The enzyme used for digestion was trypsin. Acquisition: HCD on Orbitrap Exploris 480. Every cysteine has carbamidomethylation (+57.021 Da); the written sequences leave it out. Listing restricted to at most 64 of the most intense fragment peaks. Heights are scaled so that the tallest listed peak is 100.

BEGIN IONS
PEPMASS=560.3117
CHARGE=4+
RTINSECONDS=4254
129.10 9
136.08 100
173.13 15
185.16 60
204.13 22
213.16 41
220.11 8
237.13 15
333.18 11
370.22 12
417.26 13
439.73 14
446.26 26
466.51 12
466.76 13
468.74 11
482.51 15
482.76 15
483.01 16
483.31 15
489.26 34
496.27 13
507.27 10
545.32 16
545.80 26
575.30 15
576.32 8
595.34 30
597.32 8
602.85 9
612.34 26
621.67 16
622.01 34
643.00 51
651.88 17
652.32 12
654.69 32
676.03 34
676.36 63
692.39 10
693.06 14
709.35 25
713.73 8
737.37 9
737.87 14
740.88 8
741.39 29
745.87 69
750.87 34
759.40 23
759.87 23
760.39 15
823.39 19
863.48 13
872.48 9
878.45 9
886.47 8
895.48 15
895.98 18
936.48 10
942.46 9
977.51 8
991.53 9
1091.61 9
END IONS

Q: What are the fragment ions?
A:
m/z 417.26: y3
m/z 545.32: y4
m/z 676.36: y5
m/z 823.39: y6
m/z 936.48: y7
m/z 468.74: y7²⁺
m/z 895.48: y14²⁺
m/z 597.32: y14³⁺
m/z 643.00: y15³⁺
m/z 482.51: y15⁴⁺
m/z 676.03: y16³⁺
m/z 507.27: y16⁴⁺
m/z 713.73: y17³⁺
m/z 213.16: b2
m/z 595.34: b10²⁺
m/z 651.88: b11²⁺
m/z 129.10: y1-H2O
m/z 759.40: y6-CH4SO
m/z 872.48: y7-CH4SO
m/z 863.48: y14-CH4SO²⁺
m/z 886.47: y14-H2O²⁺
m/z 185.16: a2
m/z 370.22: int NVR
m/z 482.76: y15⁴⁺ isotope
m/z 483.01: y15⁴⁺ 2nd isotope
m/z 895.98: y14²⁺ isotope

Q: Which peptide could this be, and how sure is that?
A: VLVHNVRELEILM[+15.9949]MQNRK
Match confidence: 95%
Close rivals: none found